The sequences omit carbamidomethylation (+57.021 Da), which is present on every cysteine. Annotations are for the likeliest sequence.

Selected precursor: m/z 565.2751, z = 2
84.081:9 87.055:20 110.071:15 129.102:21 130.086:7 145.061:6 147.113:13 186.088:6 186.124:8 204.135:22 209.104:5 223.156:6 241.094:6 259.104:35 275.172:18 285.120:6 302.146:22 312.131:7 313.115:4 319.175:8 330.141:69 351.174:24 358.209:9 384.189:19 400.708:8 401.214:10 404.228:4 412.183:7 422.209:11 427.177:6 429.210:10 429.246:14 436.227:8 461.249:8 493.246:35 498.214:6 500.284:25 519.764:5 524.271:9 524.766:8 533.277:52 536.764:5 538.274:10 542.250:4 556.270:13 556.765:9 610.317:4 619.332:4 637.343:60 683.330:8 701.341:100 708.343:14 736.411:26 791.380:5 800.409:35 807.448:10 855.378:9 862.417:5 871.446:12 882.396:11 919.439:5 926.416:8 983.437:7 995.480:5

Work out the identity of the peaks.
84.081 (immonium K-NH3), 87.055 (immonium N), 110.071 (immonium H), 129.102 (y1-H2O+), 130.086 (y1-NH3+), 145.061 (b2+), 147.113 (y1+), 186.088 (int NA), 186.124 (y2-H2O+), 204.135 (y2+), 209.104 (int HA), 241.094 (b3-H2O+), 259.104 (b3+), 275.172 (y3+), 302.146 (a4+), 312.131 (b4-H2O+), 313.115 (b4-NH3+), 319.175 (y7-CH4SO++), 330.141 (b4+), 351.174 (y7++), 358.209 (y4-CH4SO+), 400.708 (y8++), 401.214 (a5+), 404.228 (y9-CH4SO++), 412.183 (b5-NH3+), 422.209 (y4+), 427.177 (int HAAM[+15.9949]), 429.210 (b5+), 429.246 (y5-CH4SO+), 436.227 (y9++), 493.246 (y5+), 500.284 (y6-CH4SO+), 533.277 (precursor-CH4SO++), 536.764 (y11++), 556.270 (precursor-H2O++), 556.765 (precursor-NH3++), 637.343 (y7-CH4SO+), 701.341 (y7+), 708.343 (b8+), 736.411 (y8-CH4SO+), 791.380 (b9-CH4SO+), 800.409 (y8+), 807.448 (y9-CH4SO+), 855.378 (b9+), 862.417 (b10-CH4SO+), 871.446 (y9+), 919.439 (b11-CH4SO+), 926.416 (b10+), 983.437 (b11+)

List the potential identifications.
1. GSNAVHAAM[+15.9949]AGK	confident

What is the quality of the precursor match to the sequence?
The m/z calculates to 565.2746, so the error is +0.9 ppm.

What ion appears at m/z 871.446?
m/z 871.446 is assigned as y9+, that is, the last 9 residues (AVHAAMAGK), charge 1+.